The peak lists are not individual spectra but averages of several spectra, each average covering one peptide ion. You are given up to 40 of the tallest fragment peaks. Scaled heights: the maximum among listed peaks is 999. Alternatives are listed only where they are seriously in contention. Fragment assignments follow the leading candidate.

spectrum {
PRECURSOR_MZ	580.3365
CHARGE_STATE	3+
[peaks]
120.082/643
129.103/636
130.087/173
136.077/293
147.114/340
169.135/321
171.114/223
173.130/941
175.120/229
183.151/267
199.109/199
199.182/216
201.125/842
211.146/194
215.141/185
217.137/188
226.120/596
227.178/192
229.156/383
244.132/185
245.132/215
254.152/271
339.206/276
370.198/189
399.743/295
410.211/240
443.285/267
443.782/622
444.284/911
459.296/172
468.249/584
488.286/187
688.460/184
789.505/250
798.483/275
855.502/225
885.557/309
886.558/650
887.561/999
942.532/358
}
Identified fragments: 147.114 is y(1) | 459.296 is y(4) | 798.483 is y(7) | 399.743 is y(7)++ | 855.502 is y(8) | 942.532 is y(9) | 201.125 is b(2) | 129.103 is y(1)-H2O | 130.087 is y(1)-NH3 | 173.130 is a(2)
Match: TVVPVSTLSGPELALQK - 0.90
Modified residues: none; Chemical formula: C78H135N19O25; Calculated mass: 1737.9877 Da; Explained intensity: 29%; Backbone bonds with an ion: 6 of 16; Protein match: Chorismate pyruvate-lyase (ubiC, P26602); Species: Escherichia coli

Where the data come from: The sample analysed here came from Escherichia coli. The data were collected using HCD fragmentation.